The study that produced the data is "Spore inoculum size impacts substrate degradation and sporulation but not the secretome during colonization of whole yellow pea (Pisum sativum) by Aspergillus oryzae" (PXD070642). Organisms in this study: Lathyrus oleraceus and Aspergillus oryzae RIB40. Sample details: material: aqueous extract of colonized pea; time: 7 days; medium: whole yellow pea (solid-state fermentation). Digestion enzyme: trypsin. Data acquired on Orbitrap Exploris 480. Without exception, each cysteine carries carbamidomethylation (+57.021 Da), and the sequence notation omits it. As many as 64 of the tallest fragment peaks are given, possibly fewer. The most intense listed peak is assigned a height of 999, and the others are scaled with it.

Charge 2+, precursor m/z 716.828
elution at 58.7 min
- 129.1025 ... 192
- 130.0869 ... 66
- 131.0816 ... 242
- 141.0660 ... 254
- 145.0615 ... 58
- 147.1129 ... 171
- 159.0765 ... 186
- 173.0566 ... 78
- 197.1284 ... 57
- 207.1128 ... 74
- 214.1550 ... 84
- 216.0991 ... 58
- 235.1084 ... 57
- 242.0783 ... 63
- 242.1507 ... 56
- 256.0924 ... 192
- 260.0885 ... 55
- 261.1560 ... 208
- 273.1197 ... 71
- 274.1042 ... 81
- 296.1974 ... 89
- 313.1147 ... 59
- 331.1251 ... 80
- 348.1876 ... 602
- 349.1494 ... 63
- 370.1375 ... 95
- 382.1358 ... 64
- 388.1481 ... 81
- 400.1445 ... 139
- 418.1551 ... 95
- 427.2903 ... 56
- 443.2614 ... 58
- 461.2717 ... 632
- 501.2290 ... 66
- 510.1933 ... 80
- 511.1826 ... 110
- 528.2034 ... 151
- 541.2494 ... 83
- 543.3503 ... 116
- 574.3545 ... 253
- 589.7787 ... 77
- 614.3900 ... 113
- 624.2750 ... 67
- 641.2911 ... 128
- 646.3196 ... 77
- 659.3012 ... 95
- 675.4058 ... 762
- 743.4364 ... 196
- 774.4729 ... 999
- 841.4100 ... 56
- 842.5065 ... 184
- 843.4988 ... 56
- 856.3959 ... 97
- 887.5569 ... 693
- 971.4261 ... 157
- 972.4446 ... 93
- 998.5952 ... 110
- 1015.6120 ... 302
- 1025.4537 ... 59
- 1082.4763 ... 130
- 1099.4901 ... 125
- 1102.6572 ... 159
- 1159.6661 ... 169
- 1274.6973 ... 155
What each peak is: y6 (856.3959); y7 +D (971.4261); b2 +AY (235.1084); b3 +N (349.1494); a2 (207.1128)
Suggested sequence: AYNIDFTNTW(+31.99)R (confidence 0.30)